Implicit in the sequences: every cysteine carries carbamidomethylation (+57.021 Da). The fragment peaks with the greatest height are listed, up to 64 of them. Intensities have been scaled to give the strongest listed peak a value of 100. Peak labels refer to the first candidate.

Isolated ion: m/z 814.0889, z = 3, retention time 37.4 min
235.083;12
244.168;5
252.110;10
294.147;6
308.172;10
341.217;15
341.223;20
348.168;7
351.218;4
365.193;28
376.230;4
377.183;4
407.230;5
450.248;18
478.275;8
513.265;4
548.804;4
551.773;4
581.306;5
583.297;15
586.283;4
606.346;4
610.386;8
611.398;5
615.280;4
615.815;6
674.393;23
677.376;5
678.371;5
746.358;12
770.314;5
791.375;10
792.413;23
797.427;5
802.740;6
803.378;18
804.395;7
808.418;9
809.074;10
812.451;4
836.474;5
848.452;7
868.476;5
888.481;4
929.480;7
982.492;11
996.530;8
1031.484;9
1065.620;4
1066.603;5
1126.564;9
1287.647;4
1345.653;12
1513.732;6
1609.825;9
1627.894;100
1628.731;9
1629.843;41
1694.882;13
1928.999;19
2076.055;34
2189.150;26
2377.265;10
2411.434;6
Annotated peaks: [(294.15, "y2"), (407.23, "y3"), (478.28, "y4"), (674.39, "y6"), (868.48, "y8"), (996.53, "y9"), (1694.88, "y17"), (929.48, "y18^2"), (1929.00, "y19"), (2076.06, "y20"), (2189.15, "y21"), (252.11, "b2"), (365.19, "b3"), (583.30, "b5"), (746.36, "b6"), (803.38, "b7"), (1031.48, "b9"), (551.77, "b10^2"), (1345.65, "b13"), (235.08, "b2-NH3"), (348.17, "b3-NH3"), (586.28, "b11-H2O^2"), (615.28, "b12-NH3^2"), (808.42, "prec-NH3^3")]
Match: NHLFAYGLDASGVVQGHPVALM[Oxidation]K
Confidence in the match: high
Calculated monoisotopic mass: 2439.2369 Da; Explained intensity: 41%; Protein: Acylamino-acid-releasing enzyme (CCNA_02065, A0A0H3C9P9); Organism: Caulobacter vibrioides; Neutral mass: 2439.245 Da; Residues the ladder does not order: N1-H2, L8-D9, S11-V13, G16-H17, P18-V19, M22-K23

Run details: Source organism: Caulobacter vibrioides NA1000. Recorded for this sample: strain: NA1000; material: whole cells. Protein cleavage by trypsin. Instrument used: timsTOF Pro.